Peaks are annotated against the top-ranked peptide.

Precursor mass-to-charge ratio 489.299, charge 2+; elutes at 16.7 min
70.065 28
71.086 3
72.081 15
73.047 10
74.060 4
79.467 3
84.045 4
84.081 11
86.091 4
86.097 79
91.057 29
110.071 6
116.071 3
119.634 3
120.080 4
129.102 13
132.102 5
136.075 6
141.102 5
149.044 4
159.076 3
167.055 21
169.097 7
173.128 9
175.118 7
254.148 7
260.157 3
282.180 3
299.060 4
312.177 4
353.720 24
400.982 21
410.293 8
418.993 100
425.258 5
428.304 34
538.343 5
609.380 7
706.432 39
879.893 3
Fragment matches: 175.12 y1, 312.18 y2, 425.26 y3, 538.34 y4, 609.38 y5, 706.43 y6, 353.72 y6++, 159.08 b2, 254.15 b3-H2O, 282.18 int. LPA, 70.07 Imm-P, 86.10 Imm-L/I, 110.07 Imm-H
Shortlist: {"ASLPAIIHR": "99%"}
Elemental formula: C44H76N14O11
Intensity explained: 39%
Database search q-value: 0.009
Source protein: Type-1 angiotensin II receptor (AGTR1, P30556)
Protein's organism: Homo sapiens
Order not fixed by the main ion series: A1-S2

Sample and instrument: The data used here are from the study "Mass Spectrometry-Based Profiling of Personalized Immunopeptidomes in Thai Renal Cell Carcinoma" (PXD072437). Sample from Homo sapiens. Immunopeptidomes of renal cell carcinoma tumours from 13 patients were profiled to find tumour-specific HLA class I ligands and neoantigens. Patient exome sequencing gave personalised protein databases. Peptides were identified by database search and de novo sequencing, and each tumour's peptides were fractionated and run as a fraction series. Conditions of this sample: material: kidney tumour tissue; clinical group: renal cell carcinoma; extract: HLA class I immunopeptides (W6/32 immunoprecipitation); fraction: 2. Digestion: none; peptides measured without protease treatment. The peptides were measured on Q Exactive HF.